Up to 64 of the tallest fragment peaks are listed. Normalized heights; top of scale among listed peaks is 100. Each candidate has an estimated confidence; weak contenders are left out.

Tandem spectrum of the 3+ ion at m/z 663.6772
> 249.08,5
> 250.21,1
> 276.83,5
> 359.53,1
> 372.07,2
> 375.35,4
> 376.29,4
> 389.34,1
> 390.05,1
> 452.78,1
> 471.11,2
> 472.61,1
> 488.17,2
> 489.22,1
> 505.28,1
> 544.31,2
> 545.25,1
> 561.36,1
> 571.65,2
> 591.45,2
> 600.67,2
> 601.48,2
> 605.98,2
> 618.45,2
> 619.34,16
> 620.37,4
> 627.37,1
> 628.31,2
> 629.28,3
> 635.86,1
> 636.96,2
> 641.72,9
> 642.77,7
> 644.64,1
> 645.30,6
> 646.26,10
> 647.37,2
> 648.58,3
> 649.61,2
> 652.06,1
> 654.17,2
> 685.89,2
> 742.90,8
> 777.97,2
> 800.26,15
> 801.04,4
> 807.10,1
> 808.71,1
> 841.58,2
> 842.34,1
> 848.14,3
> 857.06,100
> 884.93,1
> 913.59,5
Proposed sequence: YLLDNGLLHGDC[Carbamidomethyl]LTVTGK
Confidence: 0.99
Mods: carbamidomethylation on C12; Chemical formula: C87H141N23O28S; Calculated monoisotopic mass: 1988.0037 Da; Share of listed intensity explained: 54%; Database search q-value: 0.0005; Neutral mass: 1988.010 Da; Residues whose order the peaks leave open: Y1-L2, D4-N5, G6-C12, L13-K18
Ion assignments:
m/z 249.08: a2+
m/z 618.45: y6+
m/z 619.34: b5+
m/z 620.37: b5+ 13C
m/z 685.89: y13++
m/z 800.26: y15++
m/z 857.06: y16++

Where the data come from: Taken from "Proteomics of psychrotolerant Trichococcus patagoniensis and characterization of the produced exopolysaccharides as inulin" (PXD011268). Species sampled: Trichococcus patagoniensis. The sample: strain: DSM 18806T; material: cells; treatment: growth at 30 °C; extract: French press lysate, in-gel tryptic digest; fraction: gel slice a. Protein digestion was performed with trypsin. The instrument in this experiment was LTQ Orbitrap; ions were fragmented by CID. Fragment m/z values are accurate only to about 0.5.